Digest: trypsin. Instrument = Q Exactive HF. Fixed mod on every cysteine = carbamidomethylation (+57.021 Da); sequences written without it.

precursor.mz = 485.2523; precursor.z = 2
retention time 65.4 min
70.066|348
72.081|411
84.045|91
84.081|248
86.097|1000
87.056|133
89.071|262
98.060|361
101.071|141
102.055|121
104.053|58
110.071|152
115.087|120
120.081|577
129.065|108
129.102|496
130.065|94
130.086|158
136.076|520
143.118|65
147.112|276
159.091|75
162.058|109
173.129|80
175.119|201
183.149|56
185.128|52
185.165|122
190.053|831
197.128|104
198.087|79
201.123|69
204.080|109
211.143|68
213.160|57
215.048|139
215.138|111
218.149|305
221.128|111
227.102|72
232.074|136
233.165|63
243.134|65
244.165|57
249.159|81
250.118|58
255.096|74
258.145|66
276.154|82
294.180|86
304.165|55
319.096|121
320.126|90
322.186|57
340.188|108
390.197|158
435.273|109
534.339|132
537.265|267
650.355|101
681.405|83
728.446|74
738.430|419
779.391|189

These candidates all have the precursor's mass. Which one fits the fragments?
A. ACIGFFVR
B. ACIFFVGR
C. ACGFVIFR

Answer: C

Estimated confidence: 99%
Fragment ions:
86.097	Imm-L/I
120.081	Imm-F
738.430	y_6
72.081	Imm-V
175.119	y_1
232.074	b_2
534.339	y_4
435.273	y_3
204.080	a_2
681.405	y_5
322.186	y_2
304.165	int GFV